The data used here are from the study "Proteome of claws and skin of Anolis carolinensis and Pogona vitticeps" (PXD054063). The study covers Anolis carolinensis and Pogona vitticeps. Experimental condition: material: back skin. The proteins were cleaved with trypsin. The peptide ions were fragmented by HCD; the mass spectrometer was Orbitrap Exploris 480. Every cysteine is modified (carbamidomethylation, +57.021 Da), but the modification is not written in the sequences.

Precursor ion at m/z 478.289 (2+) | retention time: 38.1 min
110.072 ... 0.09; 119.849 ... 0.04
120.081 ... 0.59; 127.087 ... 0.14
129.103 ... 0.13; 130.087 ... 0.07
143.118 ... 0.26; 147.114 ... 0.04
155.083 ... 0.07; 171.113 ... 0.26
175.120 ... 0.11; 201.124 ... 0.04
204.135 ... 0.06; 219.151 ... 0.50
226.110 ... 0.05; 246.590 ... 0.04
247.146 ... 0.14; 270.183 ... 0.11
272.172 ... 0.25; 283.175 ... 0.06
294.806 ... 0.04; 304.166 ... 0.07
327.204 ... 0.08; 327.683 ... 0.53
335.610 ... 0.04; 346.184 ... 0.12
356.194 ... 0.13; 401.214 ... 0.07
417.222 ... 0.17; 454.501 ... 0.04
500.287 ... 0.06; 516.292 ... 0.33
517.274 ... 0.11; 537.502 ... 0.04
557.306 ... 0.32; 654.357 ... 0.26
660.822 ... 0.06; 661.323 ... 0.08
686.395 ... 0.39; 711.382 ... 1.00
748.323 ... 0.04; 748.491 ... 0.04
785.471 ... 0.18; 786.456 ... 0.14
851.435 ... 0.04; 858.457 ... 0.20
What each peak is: [(143.118, "a2"), (171.113, "b2"), (175.120, "y1"), (270.183, "b3"), (327.204, "b4"), (346.184, "y4"), (417.222, "y5"), (516.292, "y6"), (686.395, "y8"), (785.471, "y9")]
Rank 1: AVVGIVAGGGR
Est. probability: 99%
Formula: C41H74N14O12 | Calculated monoisotopic mass: 954.5611 Da | Neutral mass: 954.563 Da | Residues whose order the peaks leave open: A1-V2